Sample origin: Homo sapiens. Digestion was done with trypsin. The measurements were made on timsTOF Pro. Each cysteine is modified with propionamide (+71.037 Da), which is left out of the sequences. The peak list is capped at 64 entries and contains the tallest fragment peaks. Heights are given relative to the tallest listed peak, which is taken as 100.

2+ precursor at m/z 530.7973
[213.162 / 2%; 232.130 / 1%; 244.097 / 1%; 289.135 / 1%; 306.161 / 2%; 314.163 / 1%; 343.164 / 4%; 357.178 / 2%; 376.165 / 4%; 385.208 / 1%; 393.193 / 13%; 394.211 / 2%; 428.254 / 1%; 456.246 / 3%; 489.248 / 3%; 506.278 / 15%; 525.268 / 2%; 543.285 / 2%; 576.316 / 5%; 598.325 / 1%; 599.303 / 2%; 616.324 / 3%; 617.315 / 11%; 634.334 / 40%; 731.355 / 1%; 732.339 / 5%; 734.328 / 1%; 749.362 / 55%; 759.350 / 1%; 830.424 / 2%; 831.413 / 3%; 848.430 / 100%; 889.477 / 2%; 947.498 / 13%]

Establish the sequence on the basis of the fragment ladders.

A neutral mass of 1059.580 Da follows from the precursor at m/z 530.7973 with charge 2+.

y ladder, read from the C-terminal end, beginning with water plus a proton (19.018):
y2 306.161: +287.143 = perhaps C(+71.04) + L/I, or M + R, or T + W (order unknown)
y3 393.193: +87.032 = S
y4 506.278: +113.085 = L/I
y5 634.334: +128.056 = Q
y6 749.362: +115.028 = D
y7 848.430: +99.068 = V
y8 947.498: +99.068 = V
Subtracting the last y ion from MH+: 113.09 = L/I

Reading, N- to C-terminus: LVVDQLS<gap 287.143> (unresolved stretches are given as masses). Any L could be I.

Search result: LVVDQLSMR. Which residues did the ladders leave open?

MR weighs 287.142, for the gap of 287.143.
Total: 1059.575 Da calculated, 1059.580 Da from the precursor.

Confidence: 0.99
Peaks accounted for:
b2: 213.162
y2-NH3: 289.135
y2: 306.161
int VDQ: 343.164
int DQL: 357.178
y3-NH3: 376.165
y3: 393.193
int VDQL: 456.246
y4-NH3: 489.248
y4: 506.278
y5-H2O: 616.324
y5-NH3: 617.315
y5: 634.334
y6-H2O: 731.355
y6-NH3: 732.339
y6: 749.362
y7-H2O: 830.424
y7-NH3: 831.413
y7: 848.430
y8: 947.498